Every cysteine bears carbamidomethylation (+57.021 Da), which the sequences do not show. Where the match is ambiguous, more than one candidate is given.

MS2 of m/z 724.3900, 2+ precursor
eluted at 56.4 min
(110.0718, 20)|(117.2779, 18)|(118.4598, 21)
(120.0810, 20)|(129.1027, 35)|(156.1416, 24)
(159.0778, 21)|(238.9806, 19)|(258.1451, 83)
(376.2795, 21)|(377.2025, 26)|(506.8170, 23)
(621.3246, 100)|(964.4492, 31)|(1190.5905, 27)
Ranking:
- SAVLIEDVPFTEK [0.90]
Elemental formula: C66H106N14O22
Calculated mass: 1446.7606 Da
Precursor mass error: +3.3 ppm
Matched intensity: 65%
Cleavages seen: 5 of 12
Neutral mass: 1446.765 Da
Specificity: one end was not made by the enzyme
Residues whose order the peaks leave open: S1-A2, E6-V8, P9-F10, T11-K13
Labelled peaks: 377.2025 -> y3; 621.3246 -> y5; 964.4492 -> y8; 159.0778 -> b2; 258.1451 -> b3; 129.1027 -> y1-H2O; 120.0810 -> Imm-F

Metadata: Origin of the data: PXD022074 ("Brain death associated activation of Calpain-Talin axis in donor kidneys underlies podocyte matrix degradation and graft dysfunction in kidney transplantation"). Sampled organism(s): Homo sapiens. The sample: run type: fraction series; material: kidney cortex biopsy, pooled; fraction: gel slice 23. Digestion enzyme: trypsin. MS/MS acquired on Q Exactive HF.